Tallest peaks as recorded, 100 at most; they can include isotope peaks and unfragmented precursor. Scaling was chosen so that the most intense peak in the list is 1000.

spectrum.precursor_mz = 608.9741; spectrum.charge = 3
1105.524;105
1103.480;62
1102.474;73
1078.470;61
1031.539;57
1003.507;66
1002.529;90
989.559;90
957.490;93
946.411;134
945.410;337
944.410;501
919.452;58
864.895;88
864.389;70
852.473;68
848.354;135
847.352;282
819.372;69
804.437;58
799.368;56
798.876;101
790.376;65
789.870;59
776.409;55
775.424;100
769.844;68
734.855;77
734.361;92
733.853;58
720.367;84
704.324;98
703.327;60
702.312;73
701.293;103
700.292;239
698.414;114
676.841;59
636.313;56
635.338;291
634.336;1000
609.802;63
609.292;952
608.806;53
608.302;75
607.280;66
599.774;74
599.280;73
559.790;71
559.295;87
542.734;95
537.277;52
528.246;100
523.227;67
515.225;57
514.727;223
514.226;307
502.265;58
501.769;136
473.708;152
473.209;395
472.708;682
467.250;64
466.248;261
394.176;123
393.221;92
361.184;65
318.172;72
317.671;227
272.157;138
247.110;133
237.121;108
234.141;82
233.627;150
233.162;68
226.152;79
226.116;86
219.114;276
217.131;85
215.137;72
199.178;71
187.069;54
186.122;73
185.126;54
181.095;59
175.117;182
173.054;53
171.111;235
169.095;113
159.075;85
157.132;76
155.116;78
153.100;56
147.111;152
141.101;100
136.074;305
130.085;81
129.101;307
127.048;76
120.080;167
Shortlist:
- M[+15.9949]VFVNLGEDGLPAPHGR - 99%
Formula: C80H125N23O24S; Mass error: +0.9 ppm; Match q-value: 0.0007; Observed mass: 1823.900 Da; Residues the ladder does not order: M1-V2, V4-N5, G7-E8, P14-G16
Labelled peaks:
175.117 y1
466.248 y4
233.627 y4^2
537.277 y5
634.336 y6
317.671 y6^2
804.437 y8
919.452 y9
1105.524 y11
247.110 b2
394.176 b3
607.280 b5
720.367 b6
1078.470 b10
219.114 a2
361.184 internal FVN
120.080 imm F
318.172 y6^2+i
467.250 y4+i
635.338 y6+i

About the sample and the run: Peptides were produced with trypsin as the protease. Spectra were recorded on Orbitrap Exploris 480 using HCD fragmentation.